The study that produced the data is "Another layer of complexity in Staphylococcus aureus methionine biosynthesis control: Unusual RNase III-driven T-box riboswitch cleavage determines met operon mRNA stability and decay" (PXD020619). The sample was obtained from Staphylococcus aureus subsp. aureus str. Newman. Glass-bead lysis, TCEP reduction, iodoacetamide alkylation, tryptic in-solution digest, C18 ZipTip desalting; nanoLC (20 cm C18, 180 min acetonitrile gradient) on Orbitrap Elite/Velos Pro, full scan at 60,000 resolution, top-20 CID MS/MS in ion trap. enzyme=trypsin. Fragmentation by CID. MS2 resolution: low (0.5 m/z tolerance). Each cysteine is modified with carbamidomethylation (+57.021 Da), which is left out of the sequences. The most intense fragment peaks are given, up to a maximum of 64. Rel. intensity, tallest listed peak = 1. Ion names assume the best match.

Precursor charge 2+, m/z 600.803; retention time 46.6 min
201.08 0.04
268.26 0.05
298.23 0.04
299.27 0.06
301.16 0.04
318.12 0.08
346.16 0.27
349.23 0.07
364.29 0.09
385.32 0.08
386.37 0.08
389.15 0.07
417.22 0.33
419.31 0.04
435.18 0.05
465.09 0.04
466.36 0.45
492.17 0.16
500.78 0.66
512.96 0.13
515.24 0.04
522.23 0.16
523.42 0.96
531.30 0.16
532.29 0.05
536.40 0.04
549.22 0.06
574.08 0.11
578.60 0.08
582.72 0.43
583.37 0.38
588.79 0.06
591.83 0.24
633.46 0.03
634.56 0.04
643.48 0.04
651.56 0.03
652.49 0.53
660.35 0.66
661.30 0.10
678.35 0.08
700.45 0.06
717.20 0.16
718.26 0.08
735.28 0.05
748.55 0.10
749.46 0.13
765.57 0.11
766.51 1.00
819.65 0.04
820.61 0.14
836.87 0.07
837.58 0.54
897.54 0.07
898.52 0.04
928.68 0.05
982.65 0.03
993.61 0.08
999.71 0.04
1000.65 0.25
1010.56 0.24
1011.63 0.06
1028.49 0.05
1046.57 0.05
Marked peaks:
- b2, 201.08
- y2, 268.26
- b3-H2O, 346.16
- b3, 364.29
- b4-H2O, 417.22
- y8^2+, 419.31
- b4, 435.18
- y4, 466.36
- y9^2+, 500.78
- y5, 523.42
- b5-H2O, 531.30
- y10^2+, 536.40
- b5, 549.22
- prec-H2O^2+, 591.83
- y6, 652.49
- b6-H2O, 660.35
- b6, 678.35
- b7, 735.28
- y7-H2O, 748.55
- y7-NH3, 749.46
- y7, 766.51
- y8-NH3, 820.61
- y8, 837.58
- y9-H2O, 982.65
- y9, 1000.65
- b10-H2O, 1028.49
- b10, 1046.57
Proposed sequence: EAYANEGPTLK(+8)
Confidence: high
Modified residues: a heavy SILAC label on K11 | Monoisotopic mass: 1199.5914 Da | Bonds covered: 9 of 10 | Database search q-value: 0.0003 | Organism: Staphylococcus aureus | Observed mass: 1199.591 Da